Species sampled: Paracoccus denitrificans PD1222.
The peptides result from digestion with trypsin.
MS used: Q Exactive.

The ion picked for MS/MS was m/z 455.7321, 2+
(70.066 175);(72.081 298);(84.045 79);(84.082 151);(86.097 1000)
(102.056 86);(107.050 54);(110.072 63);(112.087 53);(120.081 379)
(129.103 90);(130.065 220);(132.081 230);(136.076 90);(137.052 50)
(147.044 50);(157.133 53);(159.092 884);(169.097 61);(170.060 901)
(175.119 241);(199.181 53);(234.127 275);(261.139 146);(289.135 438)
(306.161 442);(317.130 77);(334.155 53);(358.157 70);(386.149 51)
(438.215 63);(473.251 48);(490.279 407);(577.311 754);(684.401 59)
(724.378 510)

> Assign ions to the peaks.
175.119 y1, 490.279 y4, 577.311 y5, 724.378 y6, 334.155 b2, 473.251 y4-NH3, 306.161 a2, 169.097 internal PA, 70.066 immonium P, 112.087 immonium R-NH3, 120.081 immonium F, 159.092 immonium W

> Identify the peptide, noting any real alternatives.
{"WFSPAFR": "very high, 99%"}

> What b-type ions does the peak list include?
b2.

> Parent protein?
3-oxoadipate enol-lactonase (Pden_3491, A1B7R7), residues 153 to 159.

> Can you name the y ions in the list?
y1, y4, y5 and y6.